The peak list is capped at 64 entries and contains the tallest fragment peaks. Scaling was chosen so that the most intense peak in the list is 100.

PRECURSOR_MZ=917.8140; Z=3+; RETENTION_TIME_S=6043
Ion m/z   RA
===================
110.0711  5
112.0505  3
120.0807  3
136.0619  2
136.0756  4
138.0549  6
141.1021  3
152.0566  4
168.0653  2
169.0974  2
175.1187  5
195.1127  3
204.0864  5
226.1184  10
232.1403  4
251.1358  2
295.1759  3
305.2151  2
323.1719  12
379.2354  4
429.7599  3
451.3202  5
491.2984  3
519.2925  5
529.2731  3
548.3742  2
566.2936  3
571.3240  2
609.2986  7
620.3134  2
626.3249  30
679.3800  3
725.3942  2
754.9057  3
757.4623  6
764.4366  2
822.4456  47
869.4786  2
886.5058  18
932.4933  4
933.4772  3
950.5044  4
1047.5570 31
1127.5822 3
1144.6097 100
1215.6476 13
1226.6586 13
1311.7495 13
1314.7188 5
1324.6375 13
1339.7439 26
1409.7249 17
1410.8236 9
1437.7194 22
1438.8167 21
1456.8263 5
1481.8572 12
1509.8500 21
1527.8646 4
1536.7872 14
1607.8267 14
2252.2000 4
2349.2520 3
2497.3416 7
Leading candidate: (+304.21)-RLNS(+79.97)EPWGLVAPPQPVPPAEGR
Certainty: 0.99
PTMs: a TMTpro tag on the N-terminus and phosphorylation on S4 | Monoisotopic mass: 2750.4230 Da | Error: -1.0 ppm | Explained intensity: 79% | Cleavages seen: 12 of 21 | Species: Rattus norvegicus | Measured neutral mass: 2750.420 Da
Assigned peaks:
mz,ion
141.1021,AP-CO internal
169.0974,AP internal
175.1187,y1
195.1127,PP internal
226.1184,PQ internal
232.1403,y2
305.2151,cleaved tag
323.1719,PPQ internal
379.2354,b4-H3PO4(2+)
519.2925,PPQPV internal
529.2731,y5
609.2986,y6-NH3
626.3249,y6
725.3942,y7
757.4623,b4-H3PO4
822.4456,y8
886.5058,b5-H3PO4
932.4933,y9-H2O
933.4772,y9-NH3
950.5044,y9
1047.5570,y10
1127.5822,y11-NH3
1144.6097,y11
1215.6476,y12
1226.6586,b8-H3PO4
1314.7188,y13
1324.6375,b8
1339.7439,b9-H3PO4
1409.7249,a9
1437.7194,b9
1438.8167,b10-H3PO4
1509.8500,b11-H3PO4
1536.7872,b10
1607.8267,b11

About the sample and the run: In terms of species, the sample is from Rattus norvegicus. The sample: material: hippocampus; time: young adult (8 weeks old at start); extract: phosphopeptide enrichment; tmt mix: ethanol gavage and water gavage rats; fraction: 10. Proteolysis was carried out with trypsin. Measured on Q Exactive HF.